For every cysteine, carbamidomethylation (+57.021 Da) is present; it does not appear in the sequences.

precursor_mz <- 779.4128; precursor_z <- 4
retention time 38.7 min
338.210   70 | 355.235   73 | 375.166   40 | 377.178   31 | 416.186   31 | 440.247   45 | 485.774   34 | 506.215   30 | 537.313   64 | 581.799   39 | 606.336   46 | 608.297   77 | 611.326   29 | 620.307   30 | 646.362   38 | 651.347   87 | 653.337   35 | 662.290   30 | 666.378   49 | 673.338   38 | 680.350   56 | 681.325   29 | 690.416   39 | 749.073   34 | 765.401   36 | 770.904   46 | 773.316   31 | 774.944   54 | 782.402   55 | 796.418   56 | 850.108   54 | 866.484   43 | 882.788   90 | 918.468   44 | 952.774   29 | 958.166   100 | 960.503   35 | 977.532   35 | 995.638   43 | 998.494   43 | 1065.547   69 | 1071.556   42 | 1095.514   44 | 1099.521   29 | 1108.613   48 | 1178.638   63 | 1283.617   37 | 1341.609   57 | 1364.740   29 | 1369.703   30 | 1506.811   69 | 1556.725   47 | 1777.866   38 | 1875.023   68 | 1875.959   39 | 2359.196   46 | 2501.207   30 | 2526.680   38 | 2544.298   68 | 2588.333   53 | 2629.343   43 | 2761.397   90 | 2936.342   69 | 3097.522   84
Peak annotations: b3 = 355.235; b3-17 = 338.210; y8 = 1065.547; y16 = 1875.023; y9 = 1178.638; b10-17 = 1108.613; y7 = 918.468; y23-18 = 2629.343; y10^2 = 646.362; b18-17^2 = 960.503; y19^3 = 749.073
Sequence: QLLLTADDRVN(deam)PCIGGVILFHETLYQK [unlikely]; alternatively Q(deam)LLLTADDRVNPCIGGVILFHETLYQK [unlikely]

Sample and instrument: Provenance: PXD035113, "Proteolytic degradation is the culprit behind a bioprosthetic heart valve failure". The specimen is from Homo sapiens. The proteins were cleaved with trypsin. The peptides were measured on maXis.